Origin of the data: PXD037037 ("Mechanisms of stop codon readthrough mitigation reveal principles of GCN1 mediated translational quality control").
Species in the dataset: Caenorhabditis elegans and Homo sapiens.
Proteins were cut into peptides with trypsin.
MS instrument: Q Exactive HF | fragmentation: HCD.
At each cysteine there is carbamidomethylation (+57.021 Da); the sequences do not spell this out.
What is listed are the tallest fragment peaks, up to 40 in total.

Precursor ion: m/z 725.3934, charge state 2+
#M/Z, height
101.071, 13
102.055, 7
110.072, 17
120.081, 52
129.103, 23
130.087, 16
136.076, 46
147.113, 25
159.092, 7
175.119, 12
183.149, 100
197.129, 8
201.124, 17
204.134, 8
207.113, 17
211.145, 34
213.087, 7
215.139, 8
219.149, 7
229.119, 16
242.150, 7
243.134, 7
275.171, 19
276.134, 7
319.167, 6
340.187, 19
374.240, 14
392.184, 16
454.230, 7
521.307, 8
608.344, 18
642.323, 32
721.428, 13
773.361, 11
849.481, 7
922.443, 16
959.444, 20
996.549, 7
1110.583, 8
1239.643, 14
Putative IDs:
  PIENFQLSFVGAK, 0.99
Mods: none
Elemental formula: C68H104N16O19
Precursor mass error: +4.1 ppm
Intensity explained: 65%
Bond coverage: 10 of 12
Protein: Myelin regulatory factor homolog 2 (myrf-2, D9PTN5)
Protein positions: 397-409
Taxon: Caenorhabditis elegans
Neutral mass: 1448.772 Da
Order taken from the database: P1-I2, G11-A12
Fragment assignments: 147.113 [y1] | 275.171 [y3] | 374.240 [y4] | 521.307 [y5] | 608.344 [y6] | 721.428 [y7] | 849.481 [y8] | 996.549 [y9] | 1110.583 [y10] | 1239.643 [y11] | 211.145 [b2] | 340.187 [b3] | 454.230 [b4] | 129.103 [y1-H2O] | 130.087 [y1-NH3] | 201.124 [y2-NH3] | 183.149 [a2] | 215.139 [IE-CO internal] | 242.150 [QL internal] | 243.134 [IE internal] | 276.134 [FQ internal] | 101.071 [imm(Q)] | 102.055 [imm(E)] | 120.081 [imm(F)]